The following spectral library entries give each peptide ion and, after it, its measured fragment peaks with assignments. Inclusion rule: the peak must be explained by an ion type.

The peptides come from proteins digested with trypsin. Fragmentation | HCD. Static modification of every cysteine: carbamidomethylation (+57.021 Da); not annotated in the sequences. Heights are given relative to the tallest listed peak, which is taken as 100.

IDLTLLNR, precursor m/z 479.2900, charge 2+
844.49; 82 (y(7))
826.48; 9 (y(7)-H2O)
729.46; 84 (y(6))
711.45; 8 (y(6)-H2O)
616.38; 100 (y(5))
599.35; 2 (y(5)-NH3)
515.33; 66 (y(4))
498.30; 6 (y(4)-NH3)
443.25; 7 (b(4))
425.24; 9 (b(4)-H2O)
402.25; 40 (y(3))
385.22; 11 (y(3)-NH3)
342.20; 6 (b(3))
330.17; 8 (internal DLT)
328.22; 3 (internal LTL)
312.16; 12 (internal DLT-H2O)
310.21; 8 (internal LTL-H2O)
289.16; 13 (y(2))
272.14; 19 (y(2)-NH3)
229.12; 62 (b(2))
228.13; 5 (internal LN)
227.18; 3 (internal LL)
215.14; 16 (internal LT)
201.12; 48 (a(2))
199.18; 5 (internal LL-CO)
197.13; 7 (internal LT-H2O)
187.14; 15 (internal LT-CO)
175.12; 43 (y(1))
158.09; 8 (y(1)-NH3)
112.09; 2 (immonium R-NH3)
Reliability: 0.99

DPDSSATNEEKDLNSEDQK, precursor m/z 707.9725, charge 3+
1076.52; 11 (y(9))
955.41; 29 (y(17)^2+)
948.43; 54 (y(8))
897.90; 37 (y(16)^2+)
854.39; 36 (y(15)^2+)
833.40; 14 (y(7))
811.37; 30 (y(14)^2+ M+1)
810.87; 16 (y(14)^2+)
775.35; 18 (y(13)^2+)
720.31; 17 (y(6))
606.27; 27 (y(5))
559.24; 9 (internal PDSSAT)
484.17; 11 (b(5)-H2O)
397.14; 10 (b(4)-H2O)
390.20; 31 (y(3))
373.17; 11 (y(3)-NH3)
328.11; 65 (b(3))
310.10; 30 (b(3)-H2O)
300.12; 9 (a(3))
275.17; 39 (y(2))
258.14; 73 (y(2)-NH3)
257.16; 28 (y(2)-H2O)
216.10; 11 (internal TN)
213.09; 79 (b(2))
195.08; 16 (b(2)-H2O)
185.09; 100 (a(2))
147.11; 45 (y(1))
130.09; 15 (y(1)-NH3)
129.10; 99 (y(1)-H2O)
102.06; 9 (immonium E)
101.07; 8 (immonium Q)
Reliability: 0.99

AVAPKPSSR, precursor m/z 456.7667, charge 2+
742.42; 43 (y(7))
671.38; 89 (y(6))
654.36; 4 (y(6)-NH3)
574.33; 17 (y(5))
446.24; 100 (y(4))
429.21; 6 (y(4)-NH3)
371.71; 28 (y(7)^2+)
336.20; 26 (y(6)^2+)
242.15; 4 (b(3))
226.16; 30 (internal PK)
175.12; 12 (y(1))
171.11; 63 (b(2))
169.10; 3 (internal AP)
143.12; 57 (a(2))
141.10; 4 (internal AP-CO)
Reliability: 0.99